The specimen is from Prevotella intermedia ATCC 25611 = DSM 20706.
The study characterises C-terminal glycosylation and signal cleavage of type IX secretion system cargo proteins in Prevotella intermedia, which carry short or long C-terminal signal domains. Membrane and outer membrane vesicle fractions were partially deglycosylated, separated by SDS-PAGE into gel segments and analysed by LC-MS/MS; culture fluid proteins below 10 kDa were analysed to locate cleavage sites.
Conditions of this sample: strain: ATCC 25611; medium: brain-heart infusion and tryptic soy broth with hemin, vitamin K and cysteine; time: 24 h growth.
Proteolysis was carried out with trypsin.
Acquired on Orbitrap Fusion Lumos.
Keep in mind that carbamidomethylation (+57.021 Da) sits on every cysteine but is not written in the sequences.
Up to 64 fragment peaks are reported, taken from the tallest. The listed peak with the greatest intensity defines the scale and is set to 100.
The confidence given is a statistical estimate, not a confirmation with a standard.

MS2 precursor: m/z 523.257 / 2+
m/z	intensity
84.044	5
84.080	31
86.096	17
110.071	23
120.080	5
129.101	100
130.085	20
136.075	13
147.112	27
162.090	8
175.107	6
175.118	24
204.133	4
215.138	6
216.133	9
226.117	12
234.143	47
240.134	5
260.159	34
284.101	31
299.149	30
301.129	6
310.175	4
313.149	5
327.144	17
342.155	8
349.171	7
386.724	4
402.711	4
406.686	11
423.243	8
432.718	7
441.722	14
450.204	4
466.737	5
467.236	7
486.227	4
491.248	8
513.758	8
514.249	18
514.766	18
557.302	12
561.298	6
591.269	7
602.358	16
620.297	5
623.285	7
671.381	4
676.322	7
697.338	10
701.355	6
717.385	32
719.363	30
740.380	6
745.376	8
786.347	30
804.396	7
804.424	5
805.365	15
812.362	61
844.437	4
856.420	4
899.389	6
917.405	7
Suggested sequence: (+26)-YHVRDDSK
Confidence: 85%
Also possible: something unlisted, 15%
Mods: an acetaldehyde adduct on the N-terminus
Calculated monoisotopic mass: 1044.4989 Da
Backbone bonds with an ion: 6 of 7
Precursor neutral mass: 1044.499 Da
Fragment annotation: 84.080 = K-NH3 immonium; 110.071 = H immonium; 129.101 = y(1)-H2O; 130.085 = y(1)-NH3; 136.075 = Y immonium; 147.112 = y(1); 162.090 = a(1); 216.133 = y(2)-H2O; 234.143 = y(2); 299.149 = a(2); 327.144 = b(2); 349.171 = y(3); 406.686 = b(6)++; 450.204 = b(7)++; 486.227 = internal VRDD; 514.249 = prec-H2O++; 620.297 = y(5); 697.338 = b(5); 701.355 = y(6)-H2O; 719.363 = y(6); 812.362 = b(6); 856.420 = y(7); 899.389 = b(7)